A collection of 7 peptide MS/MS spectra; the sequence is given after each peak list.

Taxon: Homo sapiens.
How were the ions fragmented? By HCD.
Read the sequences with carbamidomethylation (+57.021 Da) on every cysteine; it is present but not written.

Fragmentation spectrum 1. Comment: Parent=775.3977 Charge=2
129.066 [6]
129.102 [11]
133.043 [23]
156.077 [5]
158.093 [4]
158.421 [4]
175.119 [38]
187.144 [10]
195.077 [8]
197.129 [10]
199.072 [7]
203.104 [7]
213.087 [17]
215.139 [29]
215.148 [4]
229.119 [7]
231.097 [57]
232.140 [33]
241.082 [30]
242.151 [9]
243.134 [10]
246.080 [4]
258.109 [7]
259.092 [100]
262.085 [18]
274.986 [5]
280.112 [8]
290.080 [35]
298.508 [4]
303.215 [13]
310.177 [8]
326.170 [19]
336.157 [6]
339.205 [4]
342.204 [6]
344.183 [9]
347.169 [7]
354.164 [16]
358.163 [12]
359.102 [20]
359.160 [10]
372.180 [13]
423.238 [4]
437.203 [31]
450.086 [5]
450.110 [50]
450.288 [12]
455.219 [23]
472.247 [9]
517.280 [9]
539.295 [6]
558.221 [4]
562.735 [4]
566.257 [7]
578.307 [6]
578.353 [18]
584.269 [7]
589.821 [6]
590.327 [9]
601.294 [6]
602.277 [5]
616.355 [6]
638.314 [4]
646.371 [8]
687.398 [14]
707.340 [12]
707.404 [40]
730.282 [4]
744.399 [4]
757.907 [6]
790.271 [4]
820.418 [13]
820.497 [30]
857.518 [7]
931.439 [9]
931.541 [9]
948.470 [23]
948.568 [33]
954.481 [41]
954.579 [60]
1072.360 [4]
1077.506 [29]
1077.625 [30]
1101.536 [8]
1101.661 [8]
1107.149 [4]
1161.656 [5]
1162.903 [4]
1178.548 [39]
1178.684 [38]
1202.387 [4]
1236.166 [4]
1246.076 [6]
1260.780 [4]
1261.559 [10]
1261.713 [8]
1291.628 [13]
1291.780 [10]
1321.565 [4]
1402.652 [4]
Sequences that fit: {"EELTEQLEQFKR": "99%"}
PTMs: none
Precursor mass error: +1.6 ppm
Protein: Myosin-11 (MYH11, P35749)
Fragment assignments: 158.093 (y1-NH3); 175.119 (y1); 231.097 (a2); 241.082 (b2-H2O); 259.092 (b2); 303.215 (y2); 344.183 (a3); 354.164 (b3-H2O); 359.160 (internal TEQ); 372.180 (b3); 450.288 (y3); 455.219 (b4-H2O); 472.247 (internal LTEQ); 539.295 (y8++); 578.353 (y4); 584.269 (b5-H2O); 589.821 (y9++); 602.277 (b5); 646.371 (y10++); 707.404 (y5)

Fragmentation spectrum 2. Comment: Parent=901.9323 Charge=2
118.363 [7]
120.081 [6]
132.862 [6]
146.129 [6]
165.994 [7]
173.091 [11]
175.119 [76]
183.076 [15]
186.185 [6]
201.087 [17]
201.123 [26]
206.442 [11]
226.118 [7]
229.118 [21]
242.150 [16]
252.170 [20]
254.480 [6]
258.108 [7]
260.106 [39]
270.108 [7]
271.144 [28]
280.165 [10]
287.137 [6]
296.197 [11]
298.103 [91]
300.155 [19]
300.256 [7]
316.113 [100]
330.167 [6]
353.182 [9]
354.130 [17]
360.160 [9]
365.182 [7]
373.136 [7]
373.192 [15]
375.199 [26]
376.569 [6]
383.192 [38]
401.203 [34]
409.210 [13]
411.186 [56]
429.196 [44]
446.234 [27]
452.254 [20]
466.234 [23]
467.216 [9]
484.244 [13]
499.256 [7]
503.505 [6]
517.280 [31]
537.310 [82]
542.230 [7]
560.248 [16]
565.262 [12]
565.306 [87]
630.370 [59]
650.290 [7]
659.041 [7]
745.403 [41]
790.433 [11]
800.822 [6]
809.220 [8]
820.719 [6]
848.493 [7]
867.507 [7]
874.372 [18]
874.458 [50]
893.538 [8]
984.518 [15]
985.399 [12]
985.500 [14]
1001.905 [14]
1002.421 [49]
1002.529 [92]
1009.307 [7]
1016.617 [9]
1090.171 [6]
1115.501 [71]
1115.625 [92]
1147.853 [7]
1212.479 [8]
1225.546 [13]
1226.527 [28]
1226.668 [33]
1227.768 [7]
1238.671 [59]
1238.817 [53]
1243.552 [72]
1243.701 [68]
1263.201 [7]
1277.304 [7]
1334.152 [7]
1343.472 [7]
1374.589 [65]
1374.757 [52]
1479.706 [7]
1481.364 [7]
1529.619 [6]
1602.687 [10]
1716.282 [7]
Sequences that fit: {"EADLMQLQEDLAAAER": "99%"}
PTMs: none
Precursor mass error: -0.9 ppm
Protein: Myosin-11 (MYH11, P35749)
Fragment assignments: 173.091 (a2); 175.119 (y1); 183.076 (b2-H2O); 201.087 (b2); 287.137 (y2-NH3); 298.103 (b3-H2O); 300.155 (internal ADL); 316.113 (b3); 360.160 (internal DLM); 373.136 (internal QED); 373.192 (internal LMQ); 375.199 (y3); 401.203 (a4); 411.186 (b4-H2O); 429.196 (b4); 446.234 (y4); 499.256 (y5-H2O); 517.280 (y5); 542.230 (b5-H2O)

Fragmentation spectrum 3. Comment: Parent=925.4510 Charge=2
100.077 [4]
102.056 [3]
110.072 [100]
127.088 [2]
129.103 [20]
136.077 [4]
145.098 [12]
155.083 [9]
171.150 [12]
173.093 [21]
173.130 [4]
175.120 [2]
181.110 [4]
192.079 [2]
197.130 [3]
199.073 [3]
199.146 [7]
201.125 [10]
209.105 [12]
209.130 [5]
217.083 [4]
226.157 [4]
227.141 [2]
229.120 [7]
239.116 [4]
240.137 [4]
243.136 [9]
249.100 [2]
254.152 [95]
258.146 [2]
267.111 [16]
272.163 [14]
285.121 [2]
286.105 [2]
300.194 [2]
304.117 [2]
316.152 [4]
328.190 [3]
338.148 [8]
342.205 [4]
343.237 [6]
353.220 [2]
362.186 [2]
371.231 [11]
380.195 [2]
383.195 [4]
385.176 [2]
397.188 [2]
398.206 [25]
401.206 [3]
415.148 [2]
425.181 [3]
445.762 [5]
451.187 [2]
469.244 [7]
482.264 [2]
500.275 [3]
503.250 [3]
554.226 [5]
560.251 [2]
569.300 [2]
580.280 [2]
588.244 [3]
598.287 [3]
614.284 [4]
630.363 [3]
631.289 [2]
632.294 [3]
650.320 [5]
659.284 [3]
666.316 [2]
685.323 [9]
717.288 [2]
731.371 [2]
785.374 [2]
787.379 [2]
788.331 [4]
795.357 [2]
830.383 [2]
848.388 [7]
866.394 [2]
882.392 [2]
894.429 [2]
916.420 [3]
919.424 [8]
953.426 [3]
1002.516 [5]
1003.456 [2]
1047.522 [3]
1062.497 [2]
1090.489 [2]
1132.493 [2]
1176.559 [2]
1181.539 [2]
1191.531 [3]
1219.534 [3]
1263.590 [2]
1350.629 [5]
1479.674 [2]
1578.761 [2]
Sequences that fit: {"ATVVESSEKAYSEAHEI": "99%"}
PTMs: none
Precursor mass error: +7.2 ppm
Protein: 14-3-3 protein gamma (YWHAG, P61981)
Fragment assignments: 102.056 (Imm-E); 110.072 (Imm-H); 136.077 (Imm-Y); 145.098 (a2); 155.083 (b2-H2O); 171.150 (internal VV-CO); 173.093 (b2); 173.130 (internal TV-CO); 181.110 (internal AH-CO); 199.073 (internal ES-H2O); 199.146 (internal VV); 201.125 (internal TV); 209.105 (internal AH); 217.083 (internal ES); 229.120 (internal VE); 239.116 (internal HE-CO); 240.137 (internal EK-H2O); 243.136 (y2-H2O); 249.100 (internal HE-H2O); 254.152 (b3-H2O); 258.146 (internal EK); 267.111 (internal HE); 272.163 (b3); 286.105 (internal ESS-H2O); 300.194 (internal TVV); 304.117 (internal ESS); 316.152 (internal VES); 328.190 (internal VVE); 338.148 (internal EAH); 343.237 (a4); 353.220 (b4-H2O); 371.231 (b4); 380.195 (y3-H2O); 398.206 (y3); 425.181 (internal SEAH); 451.187 (internal AYSE); 469.244 (y4); 482.264 (b5-H2O); 500.275 (b5); 569.300 (b6-H2O); 580.280 (y5-H2O); 598.287 (y5); 632.294 (y11++); 685.323 (y6); 785.374 (b8-H2O); 830.383 (y7-H2O); 848.388 (y7); 919.424 (y8); 1002.516 (b10); 1047.522 (y9); 1176.559 (y10); 1263.590 (y11); 1350.629 (y12); 1479.674 (y13)

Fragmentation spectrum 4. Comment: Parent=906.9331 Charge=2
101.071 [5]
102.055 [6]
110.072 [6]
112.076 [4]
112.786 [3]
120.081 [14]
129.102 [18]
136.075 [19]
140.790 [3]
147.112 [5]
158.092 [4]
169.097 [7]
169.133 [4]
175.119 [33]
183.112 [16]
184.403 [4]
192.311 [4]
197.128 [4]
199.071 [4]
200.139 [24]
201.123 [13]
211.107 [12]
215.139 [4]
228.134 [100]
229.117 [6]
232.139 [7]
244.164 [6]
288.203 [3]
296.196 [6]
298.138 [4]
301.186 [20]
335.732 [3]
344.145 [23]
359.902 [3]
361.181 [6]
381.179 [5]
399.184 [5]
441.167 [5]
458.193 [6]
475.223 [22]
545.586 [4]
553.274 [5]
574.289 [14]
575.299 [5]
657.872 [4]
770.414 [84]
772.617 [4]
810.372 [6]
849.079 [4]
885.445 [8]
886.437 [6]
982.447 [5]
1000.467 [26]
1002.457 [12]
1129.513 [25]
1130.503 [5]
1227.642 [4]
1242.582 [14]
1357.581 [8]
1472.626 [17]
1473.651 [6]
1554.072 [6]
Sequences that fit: {"INIDDLEDDPVVNGER": "99%"}
PTMs: none
Precursor mass error: -1.2 ppm
Protein: Ribosome quality control complex subunit TCF25 (TCF25, Q9BQ70)
Fragment assignments: 102.055 (Imm-E); 158.092 (y1-NH3); 169.133 (internal PV-CO); 175.119 (y1); 197.128 (internal PV); 200.139 (a2); 201.123 (internal ID-CO); 211.107 (b2-NH3); 228.134 (b2); 229.117 (internal ID); 296.196 (internal PVV); 344.145 (internal IDD); 361.181 (y3); 458.193 (y4-NH3); 475.223 (y4); 574.289 (y5); 770.414 (y7); 885.445 (y8); 982.447 (y9-H2O); 1000.467 (y9); 1129.513 (y10); 1242.582 (y11); 1472.626 (y13)

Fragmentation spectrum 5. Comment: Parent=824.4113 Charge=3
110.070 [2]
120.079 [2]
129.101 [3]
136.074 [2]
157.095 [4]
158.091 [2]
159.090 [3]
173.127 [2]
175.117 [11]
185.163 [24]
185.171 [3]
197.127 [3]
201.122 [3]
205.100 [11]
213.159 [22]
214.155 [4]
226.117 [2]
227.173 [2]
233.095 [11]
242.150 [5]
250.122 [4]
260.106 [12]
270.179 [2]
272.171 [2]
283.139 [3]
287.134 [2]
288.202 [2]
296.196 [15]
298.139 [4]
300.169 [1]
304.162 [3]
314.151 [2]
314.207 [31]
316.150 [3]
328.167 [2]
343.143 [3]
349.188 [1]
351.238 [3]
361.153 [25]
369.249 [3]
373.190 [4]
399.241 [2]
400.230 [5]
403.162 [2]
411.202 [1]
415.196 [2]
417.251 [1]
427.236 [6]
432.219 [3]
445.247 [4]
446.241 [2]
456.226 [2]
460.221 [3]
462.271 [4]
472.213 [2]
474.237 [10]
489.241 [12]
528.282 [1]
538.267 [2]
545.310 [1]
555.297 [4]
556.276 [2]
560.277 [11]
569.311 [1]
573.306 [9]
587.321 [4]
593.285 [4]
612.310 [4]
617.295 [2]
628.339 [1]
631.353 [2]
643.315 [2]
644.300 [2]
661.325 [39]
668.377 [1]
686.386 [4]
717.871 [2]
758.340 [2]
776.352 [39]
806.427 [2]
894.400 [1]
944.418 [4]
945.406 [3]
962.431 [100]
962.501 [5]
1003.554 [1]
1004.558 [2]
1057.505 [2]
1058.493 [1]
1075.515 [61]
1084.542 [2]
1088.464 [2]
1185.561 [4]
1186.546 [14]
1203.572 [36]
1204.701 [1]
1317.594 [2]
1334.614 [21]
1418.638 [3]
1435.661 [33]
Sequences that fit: {"TVPCGNELHKFLIWDTAGQER": "90%"}
PTMs: only the fixed ones
Precursor mass error: +2.3 ppm
Fragment assignments: 110.070 (Imm-H); 120.079 (Imm-F); 158.091 (y1-NH3); 159.090 (Imm-W); 173.127 (a2); 175.117 (y1); 197.127 (internal VP); 201.122 (b2); 227.173 (internal LI); 270.179 (a3); 287.134 (y2-NH3); 300.169 (internal IW); 304.162 (y2); 403.162 (internal WDT); 415.196 (y3-NH3); 432.219 (y3); 472.213 (y4-NH3); 489.241 (y4); 528.282 (internal LIWD); 560.277 (y5); 643.315 (y6-H2O); 644.300 (y6-NH3); 661.325 (y6); 758.340 (y7-H2O); 776.352 (y7); 944.418 (y8-H2O); 945.406 (y8-NH3); 962.431 (y8); 1057.505 (y9-H2O); 1058.493 (y9-NH3); 1075.515 (y9)

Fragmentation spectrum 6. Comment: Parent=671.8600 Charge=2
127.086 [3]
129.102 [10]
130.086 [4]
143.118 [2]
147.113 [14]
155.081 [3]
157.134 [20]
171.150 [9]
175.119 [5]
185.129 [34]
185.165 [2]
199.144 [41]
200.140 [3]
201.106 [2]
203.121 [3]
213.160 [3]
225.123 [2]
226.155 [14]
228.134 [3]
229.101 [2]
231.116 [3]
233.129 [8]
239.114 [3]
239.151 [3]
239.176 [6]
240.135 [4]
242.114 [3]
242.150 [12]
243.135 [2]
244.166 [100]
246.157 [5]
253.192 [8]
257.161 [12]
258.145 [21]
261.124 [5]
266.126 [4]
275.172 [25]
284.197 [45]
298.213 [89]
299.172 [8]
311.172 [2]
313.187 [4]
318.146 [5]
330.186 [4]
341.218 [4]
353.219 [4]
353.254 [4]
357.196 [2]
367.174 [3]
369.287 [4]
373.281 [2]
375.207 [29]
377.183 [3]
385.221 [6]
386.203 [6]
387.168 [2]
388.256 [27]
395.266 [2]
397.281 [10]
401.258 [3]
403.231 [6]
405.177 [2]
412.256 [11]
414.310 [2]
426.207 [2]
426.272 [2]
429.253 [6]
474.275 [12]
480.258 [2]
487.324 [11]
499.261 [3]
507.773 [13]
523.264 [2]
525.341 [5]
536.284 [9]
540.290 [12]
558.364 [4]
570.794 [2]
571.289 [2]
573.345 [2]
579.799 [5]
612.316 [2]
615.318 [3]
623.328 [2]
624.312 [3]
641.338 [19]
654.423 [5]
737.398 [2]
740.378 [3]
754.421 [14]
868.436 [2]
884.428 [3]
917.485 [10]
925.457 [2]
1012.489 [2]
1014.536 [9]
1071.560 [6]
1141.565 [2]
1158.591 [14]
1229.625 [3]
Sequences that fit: {"LASGPYLTHQQK": "99%"}
PTMs: none
Precursor mass error: +1.0 ppm
Protein: NADH dehydrogenase [ubiquinone] 1 beta subcomplex subunit 9 (NDUFB9, Q9Y6M9)
Fragment assignments: 127.086 (internal GP-CO); 129.102 (y1-H2O); 130.086 (y1-NH3); 147.113 (y1); 155.081 (internal GP); 157.134 (a2); 185.129 (b2); 233.129 (internal PY-CO); 239.114 (internal TH); 242.114 (internal SGP); 244.166 (a3); 257.161 (y2-H2O); 258.145 (y2-NH3); 261.124 (internal PY); 266.126 (internal HQ); 275.172 (y2); 311.172 (b4-H2O); 318.146 (internal GPY); 367.174 (internal THQ); 385.221 (y3-H2O); 386.203 (y3-NH3); 403.231 (y3); 405.177 (internal SGPY); 480.258 (internal LTHQ); 499.261 (y8-NH3++); 507.773 (y8++); 523.264 (y4-NH3); 536.284 (y9++); 540.290 (y4); 570.794 (y10-H2O++); 571.289 (b6-H2O); 579.799 (y10++); 612.316 (internal PYLTH); 615.318 (y11++); 623.328 (y5-H2O); 624.312 (y5-NH3); 641.338 (y5); 737.398 (y6-NH3); 740.378 (internal PYLTHQ); 754.421 (y6); 917.485 (y7); 1014.536 (y8); 1071.560 (y9); 1141.565 (y10-NH3); 1158.591 (y10); 1229.625 (y11)

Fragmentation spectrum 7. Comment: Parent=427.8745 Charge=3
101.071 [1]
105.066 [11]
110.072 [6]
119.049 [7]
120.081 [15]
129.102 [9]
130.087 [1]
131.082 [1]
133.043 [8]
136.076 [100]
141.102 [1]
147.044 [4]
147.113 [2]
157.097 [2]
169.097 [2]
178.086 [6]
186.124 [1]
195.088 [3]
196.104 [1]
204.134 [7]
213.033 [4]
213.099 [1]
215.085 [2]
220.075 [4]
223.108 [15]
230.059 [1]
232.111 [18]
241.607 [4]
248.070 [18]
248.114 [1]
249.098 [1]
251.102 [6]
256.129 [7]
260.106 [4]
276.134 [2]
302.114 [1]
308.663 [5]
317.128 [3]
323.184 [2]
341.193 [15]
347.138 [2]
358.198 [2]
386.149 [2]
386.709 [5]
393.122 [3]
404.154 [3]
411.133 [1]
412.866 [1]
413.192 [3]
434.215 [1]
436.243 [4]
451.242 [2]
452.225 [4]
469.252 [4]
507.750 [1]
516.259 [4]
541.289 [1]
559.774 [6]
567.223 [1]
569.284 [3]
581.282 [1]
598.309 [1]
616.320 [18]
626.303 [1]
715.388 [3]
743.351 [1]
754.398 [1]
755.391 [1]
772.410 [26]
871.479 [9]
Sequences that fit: {"YSCVGVFQHGK": "99%"}
PTMs: only the fixed ones
Precursor mass error: +3.5 ppm
Fragment assignments: 101.071 (Imm-Q); 110.072 (Imm-H); 120.081 (Imm-F); 129.102 (y1-H2O); 130.087 (y1-NH3); 133.043 (Imm-C(cam)); 136.076 (Imm-Y); 147.113 (y1); 157.097 (internal VG); 186.124 (y2-H2O); 195.088 (internal HG); 204.134 (y2); 220.075 (internal SC-CO); 223.108 (a2); 230.059 (internal SC-H2O); 232.111 (internal CV-CO); 248.070 (internal SC); 251.102 (b2); 260.106 (internal CV); 276.134 (internal FQ); 308.663 (y5++); 317.128 (internal CVG); 323.184 (y3-H2O); 341.193 (y3); 347.138 (internal SCV); 358.198 (y6++); 386.709 (y7++); 393.122 (b3-H2O); 411.133 (b3); 413.192 (internal FQH); 436.243 (y8++); 451.242 (y4-H2O); 452.225 (y4-NH3); 469.252 (y4); 507.750 (y9-NH3++); 516.259 (y9++); 559.774 (y10++); 567.223 (b5); 616.320 (y5); 715.388 (y6); 755.391 (y7-NH3); 772.410 (y7); 871.479 (y8)